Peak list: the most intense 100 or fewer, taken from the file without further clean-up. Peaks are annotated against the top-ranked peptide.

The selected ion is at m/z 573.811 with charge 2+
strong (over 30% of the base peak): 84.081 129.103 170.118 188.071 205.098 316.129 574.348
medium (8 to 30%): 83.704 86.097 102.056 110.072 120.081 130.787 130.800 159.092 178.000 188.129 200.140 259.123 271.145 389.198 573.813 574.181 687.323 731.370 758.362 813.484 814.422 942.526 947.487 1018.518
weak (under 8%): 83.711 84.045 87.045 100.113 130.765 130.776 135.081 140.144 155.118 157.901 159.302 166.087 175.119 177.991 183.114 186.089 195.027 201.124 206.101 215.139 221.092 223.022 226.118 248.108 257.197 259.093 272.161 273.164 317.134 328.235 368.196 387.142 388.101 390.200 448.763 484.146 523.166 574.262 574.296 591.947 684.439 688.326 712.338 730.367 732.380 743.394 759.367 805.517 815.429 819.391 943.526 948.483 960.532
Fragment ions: 205.098 (y1) | 819.391 (y6) | 947.487 (y7) | 1018.518 (y8) | 200.140 (b2) | 328.235 (b3) | 684.439 (b6) | 813.484 (b7) | 942.526 (b8) | 316.129 (y2-H2O) | 183.114 (b2-NH3) | 573.813 (prec 2+) | 84.045 (E-H2O immonium) | 84.081 (K-NH3 immonium) | 86.097 (L/I immonium) | 102.056 (E immonium) | 159.092 (W immonium) | 206.101 (y1 isotope) | 317.134 (y2-H2O isotope) | 943.526 (b8 isotope) | 948.483 (y7 isotope)
Suggested sequence: KAKKDLEEW
Match confidence: 0.99
Other candidates: none found
Mods: none | Molecular formula: C52H83N13O16 | Calculated monoisotopic mass: 1145.6081 Da | Intensity explained: 38% | Cleavages seen: 6 of 8 | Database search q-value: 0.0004 | Protein: Clathrin light chain B (CLTB, P09497) | Stretches of unproven order: K4-L6

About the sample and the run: Sample source (organism): Homo sapiens. About 98 million thawed leukemic blasts were snap-frozen. MHC class I peptides were immunopurified and analysed by label-free LC-MS/MS on a Q Exactive HF, mostly in two technical replicates per sample. Peptides analyzed as is, no protease digest. Data acquired on Q Exactive HF.